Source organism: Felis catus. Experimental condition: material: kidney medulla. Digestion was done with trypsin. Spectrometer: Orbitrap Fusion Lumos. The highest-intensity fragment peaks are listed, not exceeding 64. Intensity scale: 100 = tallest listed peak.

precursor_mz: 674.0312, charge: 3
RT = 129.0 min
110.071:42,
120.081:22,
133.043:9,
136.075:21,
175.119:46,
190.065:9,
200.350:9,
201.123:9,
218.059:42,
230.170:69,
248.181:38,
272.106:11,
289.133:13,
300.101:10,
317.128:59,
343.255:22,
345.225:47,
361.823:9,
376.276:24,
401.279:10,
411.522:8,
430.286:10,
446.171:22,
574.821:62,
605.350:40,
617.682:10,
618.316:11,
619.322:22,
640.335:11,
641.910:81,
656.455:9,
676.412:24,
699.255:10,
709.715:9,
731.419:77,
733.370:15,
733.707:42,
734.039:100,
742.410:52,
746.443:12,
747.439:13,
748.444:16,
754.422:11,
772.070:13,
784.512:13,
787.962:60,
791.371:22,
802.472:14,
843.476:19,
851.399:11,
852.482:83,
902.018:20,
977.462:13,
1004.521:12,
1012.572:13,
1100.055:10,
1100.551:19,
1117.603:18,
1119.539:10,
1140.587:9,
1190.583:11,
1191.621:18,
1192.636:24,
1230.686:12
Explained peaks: 175.119 (y1) | 345.225 (y3) | 791.371 (y7) | 574.821 (y8++) | 731.419 (y11++) | 787.962 (y12++) | 852.482 (y13++) | 902.018 (y14++) | 218.059 (b2) | 317.128 (b3) | 446.171 (b4) | 843.476 (y13-H2O++) | 133.043 (a1) | 190.065 (a2) | 289.133 (a3) | 230.170 (intact tag)
Candidate peptides:
1. C(+57.02)GVEIISLK(+229.16)AMEDLGR [99%]
PTMs: carbamidomethylation on C1 and a TMT 6/10/11-plex tag on K9
Molecular formula: C83[13C]4H151N22[15N]O27S2
Theoretical neutral mass: 2019.0696 Da
Error: +1.1 ppm
Explained intensity: 41%
Bonds covered: 8 of 15
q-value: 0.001
Protein: Long-chain-fatty-acid--CoA ligase (ACSL1, A0ABI7X0R7)
Position in protein: 241-256
Organism: Felis catus
Order taken from the database: C1-G2, I6-L8, A10-D13, L14-G15